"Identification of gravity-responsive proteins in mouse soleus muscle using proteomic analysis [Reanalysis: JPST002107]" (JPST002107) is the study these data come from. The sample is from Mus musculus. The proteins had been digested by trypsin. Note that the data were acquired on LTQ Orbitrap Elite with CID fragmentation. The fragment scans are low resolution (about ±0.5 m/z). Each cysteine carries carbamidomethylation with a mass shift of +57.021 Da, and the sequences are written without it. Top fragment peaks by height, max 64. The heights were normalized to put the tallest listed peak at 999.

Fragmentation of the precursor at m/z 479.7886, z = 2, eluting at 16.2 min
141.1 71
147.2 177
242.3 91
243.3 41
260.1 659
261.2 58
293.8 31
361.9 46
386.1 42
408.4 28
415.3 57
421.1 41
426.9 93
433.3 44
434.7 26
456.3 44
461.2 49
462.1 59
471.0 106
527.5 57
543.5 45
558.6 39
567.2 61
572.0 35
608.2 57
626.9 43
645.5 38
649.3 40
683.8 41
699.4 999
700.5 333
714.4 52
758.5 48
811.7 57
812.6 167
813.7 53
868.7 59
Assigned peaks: 147.2 y1 +K; 543.5 y5; 812.6 b8; 242.3 y2-H2O or b3-H2O; 260.1 b3 or y2; 699.4 y6 or b7; 471.0 prec-H2O++; 813.7 b8 M+1
Assignment: DSGRIVAIK [about even]; or RKLEGDLK [less likely]
Different peptides fit this precursor.